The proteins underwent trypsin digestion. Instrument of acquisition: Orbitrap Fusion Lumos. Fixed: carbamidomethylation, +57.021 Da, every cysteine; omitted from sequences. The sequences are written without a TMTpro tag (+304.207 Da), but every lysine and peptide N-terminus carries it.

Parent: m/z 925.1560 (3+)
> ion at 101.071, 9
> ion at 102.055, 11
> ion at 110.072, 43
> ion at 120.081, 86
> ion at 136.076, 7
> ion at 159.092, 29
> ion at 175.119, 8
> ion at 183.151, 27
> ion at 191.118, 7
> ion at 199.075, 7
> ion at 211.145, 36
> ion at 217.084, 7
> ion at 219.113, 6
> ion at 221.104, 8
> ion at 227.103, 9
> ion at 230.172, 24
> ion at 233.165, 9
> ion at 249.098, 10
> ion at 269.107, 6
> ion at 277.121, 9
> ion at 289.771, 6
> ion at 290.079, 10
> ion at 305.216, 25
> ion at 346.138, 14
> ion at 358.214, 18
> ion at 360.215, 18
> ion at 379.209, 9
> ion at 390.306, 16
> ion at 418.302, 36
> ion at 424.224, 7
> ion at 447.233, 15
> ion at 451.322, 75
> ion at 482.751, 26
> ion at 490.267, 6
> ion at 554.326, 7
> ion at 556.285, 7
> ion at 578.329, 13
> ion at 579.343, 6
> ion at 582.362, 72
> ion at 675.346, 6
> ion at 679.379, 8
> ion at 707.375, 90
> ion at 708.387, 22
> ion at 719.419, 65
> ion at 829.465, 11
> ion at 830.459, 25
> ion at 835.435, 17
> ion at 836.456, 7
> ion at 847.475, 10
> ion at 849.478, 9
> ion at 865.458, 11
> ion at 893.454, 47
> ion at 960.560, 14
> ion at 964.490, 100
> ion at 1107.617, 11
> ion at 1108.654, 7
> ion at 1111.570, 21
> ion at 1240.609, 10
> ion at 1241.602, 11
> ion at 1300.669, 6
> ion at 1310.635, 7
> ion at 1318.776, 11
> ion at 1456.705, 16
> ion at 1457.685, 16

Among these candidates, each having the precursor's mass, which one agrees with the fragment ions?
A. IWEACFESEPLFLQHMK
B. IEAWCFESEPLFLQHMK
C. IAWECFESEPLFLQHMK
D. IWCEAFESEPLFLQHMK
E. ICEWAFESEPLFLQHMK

E
The number of matched b and y ions is 12 for A, 12 for B, 12 for C, 13 for D and 15 for E.

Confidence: very high, 99%
Assigned peaks: 451.322 is y1; 582.362 is y2; 719.419 is y3; 360.215 is y3^2; 847.475 is y4; 960.560 is y5; 1107.617 is y6; 554.326 is y6^2; 418.302 is b1; 578.329 is b2; 707.375 is b3; 893.454 is b4; 964.490 is b5; 1111.570 is b6; 1240.609 is b7; 829.465 is y4-H2O; 830.459 is y4-NH3; 390.306 is a1; 679.379 is a3; 865.458 is a4; 183.151 is int. PL-CO; 191.118 is int. AF-CO; 211.145 is int. PL; 217.084 is int. ES; 219.113 is int. AF; 227.103 is int. EP; 269.107 is int. HM; 277.121 is int. FE; 290.079 is int. CE; 358.214 is int. PLF; 379.209 is int. LQH; 101.071 is Imm-Q; 102.055 is Imm-E; 110.072 is Imm-H; 120.081 is Imm-F; 159.092 is Imm-W; 305.216 is intact tag; 1241.602 is b7 M+1